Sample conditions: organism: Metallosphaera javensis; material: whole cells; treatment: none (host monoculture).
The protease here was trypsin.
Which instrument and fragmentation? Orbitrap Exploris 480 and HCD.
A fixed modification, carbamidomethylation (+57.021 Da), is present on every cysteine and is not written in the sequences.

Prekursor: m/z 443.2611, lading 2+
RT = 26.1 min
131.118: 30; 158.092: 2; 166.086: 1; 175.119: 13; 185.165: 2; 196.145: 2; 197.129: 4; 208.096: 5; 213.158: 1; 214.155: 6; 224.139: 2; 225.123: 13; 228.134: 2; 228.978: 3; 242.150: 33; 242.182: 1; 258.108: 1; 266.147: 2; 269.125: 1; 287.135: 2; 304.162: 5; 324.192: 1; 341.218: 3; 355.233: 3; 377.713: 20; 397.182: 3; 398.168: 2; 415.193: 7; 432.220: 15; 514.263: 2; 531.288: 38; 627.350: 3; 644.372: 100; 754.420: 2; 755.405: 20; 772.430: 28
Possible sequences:
#1 IQIVQER (0.99)
Theoretical neutral mass: 884.5080 Da | Explained intensity: 86% | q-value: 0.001 | Observed mass: 884.508 Da
Fragment ions:
175.119  y1
304.162  y2
432.220  y3
531.288  y4
266.147  y4++
644.372  y5
772.430  y6
242.150  b2
355.233  b3
158.092  y1-NH3
287.135  y2-NH3
415.193  y3-NH3
514.263  y4-NH3
627.350  y5-NH3
754.420  y6-H2O
755.405  y6-NH3
377.713  y6-H2O++
224.139  b2-H2O
225.123  b2-NH3
214.155  a2
185.165  int IV-CO
213.158  int IV
228.134  int VQ
258.108  int QE
341.218  int QIV